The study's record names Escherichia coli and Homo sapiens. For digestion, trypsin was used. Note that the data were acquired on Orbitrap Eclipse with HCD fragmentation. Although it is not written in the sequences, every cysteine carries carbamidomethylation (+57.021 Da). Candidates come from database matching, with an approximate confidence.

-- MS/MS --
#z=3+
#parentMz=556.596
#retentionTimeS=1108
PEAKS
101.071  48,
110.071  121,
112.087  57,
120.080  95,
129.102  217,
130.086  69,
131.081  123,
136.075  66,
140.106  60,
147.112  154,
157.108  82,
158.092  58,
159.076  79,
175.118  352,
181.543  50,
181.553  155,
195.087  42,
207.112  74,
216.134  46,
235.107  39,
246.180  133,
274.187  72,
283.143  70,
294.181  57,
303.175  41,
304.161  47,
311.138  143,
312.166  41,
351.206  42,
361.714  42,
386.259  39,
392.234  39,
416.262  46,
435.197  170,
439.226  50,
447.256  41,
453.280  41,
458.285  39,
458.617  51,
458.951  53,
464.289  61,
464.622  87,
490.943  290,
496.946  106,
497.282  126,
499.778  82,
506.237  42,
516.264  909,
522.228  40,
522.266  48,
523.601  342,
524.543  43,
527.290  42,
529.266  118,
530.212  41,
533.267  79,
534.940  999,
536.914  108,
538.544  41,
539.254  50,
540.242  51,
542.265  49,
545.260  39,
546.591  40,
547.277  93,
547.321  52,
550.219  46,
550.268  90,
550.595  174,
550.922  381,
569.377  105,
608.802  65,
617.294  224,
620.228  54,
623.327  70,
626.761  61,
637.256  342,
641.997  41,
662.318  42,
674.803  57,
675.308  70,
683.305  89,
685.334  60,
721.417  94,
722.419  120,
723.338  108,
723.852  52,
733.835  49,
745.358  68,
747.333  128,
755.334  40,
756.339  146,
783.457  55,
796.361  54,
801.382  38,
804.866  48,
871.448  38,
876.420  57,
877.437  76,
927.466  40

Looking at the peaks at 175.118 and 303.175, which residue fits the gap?
Observed 128.057, residue mass 128.059, matched to glutamine (Q).

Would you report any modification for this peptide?
Yes, the peptide carries deamidation on N5.

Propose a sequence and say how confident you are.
{"RYDSN[+0.9840]SGGEREIQR": 0.99}

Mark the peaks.
* 516.26 = y9^2
* 550.92 = precursor-17^3
* 175.12 = y1
* 637.26 = b5
* 617.29 = y11^2
* 550.60 = precursor-18^3
* 435.20 = b3
* 756.34 = y13^2
* 747.33 = b13^2
* 683.31 = b12^2
* 157.11 = y1-18
* 675.31 = y12^2 M+1
* 136.08 = immonium Y
* 626.76 = b11^2
* 158.09 = y1-17
* 674.80 = y12^2
* 112.09 = immonium R-17
* 620.23 = b5-17
* 101.07 = immonium Q
* 416.26 = y3
* 527.29 = y4-18
* 351.21 = y5^2
* 303.18 = y2
* 522.23 = b4
* 927.47 = y8-17

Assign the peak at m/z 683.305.
The ion observed at m/z 683.305 is b12^2. It represents the first 12 residues (RYDSNSGGEREI), charge 2+.

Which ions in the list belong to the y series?
y1, y2, y3, y5, y9, y11, y12 and y13.

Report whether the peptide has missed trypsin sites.
Uncut after R1 and R10; total 2.